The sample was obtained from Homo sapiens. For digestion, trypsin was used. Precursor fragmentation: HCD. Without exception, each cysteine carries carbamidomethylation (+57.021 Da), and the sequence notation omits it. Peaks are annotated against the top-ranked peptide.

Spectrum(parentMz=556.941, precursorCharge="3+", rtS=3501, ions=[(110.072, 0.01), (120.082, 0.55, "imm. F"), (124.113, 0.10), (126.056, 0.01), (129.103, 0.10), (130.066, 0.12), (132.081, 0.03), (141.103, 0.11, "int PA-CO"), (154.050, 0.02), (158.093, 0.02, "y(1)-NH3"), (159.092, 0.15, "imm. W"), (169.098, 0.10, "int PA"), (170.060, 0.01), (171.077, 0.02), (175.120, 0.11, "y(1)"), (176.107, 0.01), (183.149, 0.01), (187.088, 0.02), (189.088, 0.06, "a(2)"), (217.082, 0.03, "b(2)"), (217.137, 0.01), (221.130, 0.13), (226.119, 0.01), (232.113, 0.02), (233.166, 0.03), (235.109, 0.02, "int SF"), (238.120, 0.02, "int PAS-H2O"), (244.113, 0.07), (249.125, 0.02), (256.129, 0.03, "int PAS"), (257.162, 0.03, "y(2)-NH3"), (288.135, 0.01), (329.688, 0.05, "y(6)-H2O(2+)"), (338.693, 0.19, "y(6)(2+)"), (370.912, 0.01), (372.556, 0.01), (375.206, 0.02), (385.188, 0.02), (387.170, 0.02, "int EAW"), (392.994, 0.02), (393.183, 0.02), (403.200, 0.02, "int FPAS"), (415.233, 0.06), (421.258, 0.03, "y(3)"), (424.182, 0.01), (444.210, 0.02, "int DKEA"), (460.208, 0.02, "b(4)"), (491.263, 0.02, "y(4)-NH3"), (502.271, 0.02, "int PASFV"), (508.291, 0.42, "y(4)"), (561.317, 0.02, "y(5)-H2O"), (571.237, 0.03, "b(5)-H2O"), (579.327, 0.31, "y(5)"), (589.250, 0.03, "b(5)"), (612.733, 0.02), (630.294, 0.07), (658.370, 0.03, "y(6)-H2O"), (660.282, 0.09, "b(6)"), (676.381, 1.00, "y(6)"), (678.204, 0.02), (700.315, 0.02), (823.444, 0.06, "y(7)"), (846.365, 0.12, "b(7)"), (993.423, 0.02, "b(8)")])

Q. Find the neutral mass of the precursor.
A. 1667.801 Da = 3 × (m/z − 1.00728).

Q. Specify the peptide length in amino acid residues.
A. 14 amino acid residues.

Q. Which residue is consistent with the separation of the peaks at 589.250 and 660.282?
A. The residue matching the gap of 71.032 is alanine (A), residue mass 71.037.

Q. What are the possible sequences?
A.
1. SEDKEAWFPASFVR	very strong

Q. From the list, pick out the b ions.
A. b2, b4, b5, b6, b7 and b8.

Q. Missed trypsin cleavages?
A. It contains 1, located after K4.